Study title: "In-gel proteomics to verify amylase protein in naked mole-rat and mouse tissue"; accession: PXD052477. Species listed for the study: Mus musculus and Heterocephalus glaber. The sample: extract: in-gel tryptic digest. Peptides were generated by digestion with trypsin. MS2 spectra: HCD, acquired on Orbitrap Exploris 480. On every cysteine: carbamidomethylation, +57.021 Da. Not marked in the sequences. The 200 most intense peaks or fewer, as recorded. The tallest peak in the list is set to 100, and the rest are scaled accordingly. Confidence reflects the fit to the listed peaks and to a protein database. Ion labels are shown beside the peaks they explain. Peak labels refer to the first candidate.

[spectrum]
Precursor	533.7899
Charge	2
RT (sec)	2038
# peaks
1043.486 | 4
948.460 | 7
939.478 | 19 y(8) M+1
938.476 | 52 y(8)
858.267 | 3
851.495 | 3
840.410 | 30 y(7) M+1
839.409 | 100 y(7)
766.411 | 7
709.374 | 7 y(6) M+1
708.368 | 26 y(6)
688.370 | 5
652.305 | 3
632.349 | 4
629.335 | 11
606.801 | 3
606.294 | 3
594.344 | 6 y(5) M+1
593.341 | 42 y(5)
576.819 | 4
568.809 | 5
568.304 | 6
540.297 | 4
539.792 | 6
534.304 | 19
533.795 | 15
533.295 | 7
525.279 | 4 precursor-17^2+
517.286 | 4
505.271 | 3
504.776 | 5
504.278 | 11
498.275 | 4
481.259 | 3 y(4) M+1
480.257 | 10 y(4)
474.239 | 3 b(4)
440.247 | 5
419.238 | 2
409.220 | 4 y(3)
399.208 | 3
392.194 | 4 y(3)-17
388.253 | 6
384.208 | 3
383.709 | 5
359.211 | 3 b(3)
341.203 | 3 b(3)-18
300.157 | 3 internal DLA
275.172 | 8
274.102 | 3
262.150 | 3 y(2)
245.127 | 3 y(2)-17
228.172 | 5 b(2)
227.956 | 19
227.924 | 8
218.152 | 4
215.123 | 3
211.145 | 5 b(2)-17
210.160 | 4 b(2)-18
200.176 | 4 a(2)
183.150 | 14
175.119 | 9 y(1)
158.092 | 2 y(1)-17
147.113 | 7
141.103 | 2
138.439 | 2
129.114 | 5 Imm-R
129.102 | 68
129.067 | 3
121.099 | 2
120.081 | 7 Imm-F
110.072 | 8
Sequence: KVMDLAFSR, 99%
Precursor mass error: +1.1 ppm
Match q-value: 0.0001
Protein match: Cholesterol 24-hydroxylase (Cyp46a1, Q9WVK8)
Residues: 139-147
Stretches of unproven order: none